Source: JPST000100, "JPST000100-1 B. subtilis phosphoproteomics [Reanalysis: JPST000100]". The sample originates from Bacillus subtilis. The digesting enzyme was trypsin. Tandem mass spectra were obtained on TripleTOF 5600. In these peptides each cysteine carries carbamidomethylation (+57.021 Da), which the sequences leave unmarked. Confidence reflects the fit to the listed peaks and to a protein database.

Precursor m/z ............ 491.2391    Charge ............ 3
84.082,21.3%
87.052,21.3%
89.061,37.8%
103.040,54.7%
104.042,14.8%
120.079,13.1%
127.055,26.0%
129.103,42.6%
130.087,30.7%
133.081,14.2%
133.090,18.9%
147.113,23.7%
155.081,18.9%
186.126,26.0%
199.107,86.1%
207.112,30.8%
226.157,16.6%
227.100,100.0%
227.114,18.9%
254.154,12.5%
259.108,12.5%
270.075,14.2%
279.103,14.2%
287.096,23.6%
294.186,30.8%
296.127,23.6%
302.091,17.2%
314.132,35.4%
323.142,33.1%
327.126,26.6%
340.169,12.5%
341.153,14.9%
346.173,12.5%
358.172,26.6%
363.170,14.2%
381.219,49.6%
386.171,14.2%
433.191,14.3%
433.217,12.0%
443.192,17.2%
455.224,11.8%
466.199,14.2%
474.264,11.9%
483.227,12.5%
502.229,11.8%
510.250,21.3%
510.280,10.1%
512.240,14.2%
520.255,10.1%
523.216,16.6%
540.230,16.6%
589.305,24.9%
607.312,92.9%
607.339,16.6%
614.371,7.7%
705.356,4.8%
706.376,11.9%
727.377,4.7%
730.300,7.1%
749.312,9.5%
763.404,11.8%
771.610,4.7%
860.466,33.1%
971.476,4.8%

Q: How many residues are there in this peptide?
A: Number of residues: 14.

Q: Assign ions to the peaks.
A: 147.113 y1 +K | 294.186 y2 +F | 381.219 y3 +S | 510.250 y4 +E | 607.312 y5 +P | 706.376 y6 +V | 763.404 y7 +G | 860.466 y8 +P | 287.096 b3 +GDN | 386.171 b4 +V | 483.227 b5 +P | 129.103 y1-H2O | 130.087 y1-NH3 | 589.305 y5-H2O | 971.476 y9-H2O | 270.075 b3-NH3 | 466.199 b5-NH3 | 749.312 b8-NH3 | 259.108 a3 | 358.172 a4 | 254.154 internal PGV | 84.082 immonium K-NH3 | 120.079 immonium F

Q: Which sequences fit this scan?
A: GDNVPEPGVPESFK [high]

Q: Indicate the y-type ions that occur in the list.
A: y1, y2, y3, y4, y5, y6, y7 and y8.

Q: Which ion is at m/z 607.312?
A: The annotation at m/z 607.312 is y5, which stands for the last 5 residues (PESFK), charge 1+.

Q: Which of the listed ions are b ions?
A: b3, b4 and b5.